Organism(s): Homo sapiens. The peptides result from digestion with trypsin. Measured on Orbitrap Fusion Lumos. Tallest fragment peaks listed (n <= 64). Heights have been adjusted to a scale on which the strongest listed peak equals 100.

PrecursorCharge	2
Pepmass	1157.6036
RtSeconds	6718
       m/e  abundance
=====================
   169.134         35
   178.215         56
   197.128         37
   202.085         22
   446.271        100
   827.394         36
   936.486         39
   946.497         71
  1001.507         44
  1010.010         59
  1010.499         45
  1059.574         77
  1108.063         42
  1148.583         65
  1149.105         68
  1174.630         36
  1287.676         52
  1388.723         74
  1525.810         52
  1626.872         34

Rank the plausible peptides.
{"VPVFGTSTHTLDISQLGDLGTR": 0.99}

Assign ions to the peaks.
y4 at 446.271; y9 at 946.497; y10 at 1059.574; y12 at 1287.676; y13 at 1388.723; y14 at 1525.810; y15 at 1626.872; y18++ at 936.486; y19++ at 1010.010; y21++ at 1108.063; b2 at 197.128; y19-NH3++ at 1001.507; a2 at 169.134; precursor-H2O++ at 1148.583; precursor-NH3++ at 1149.105

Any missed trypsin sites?
No, none.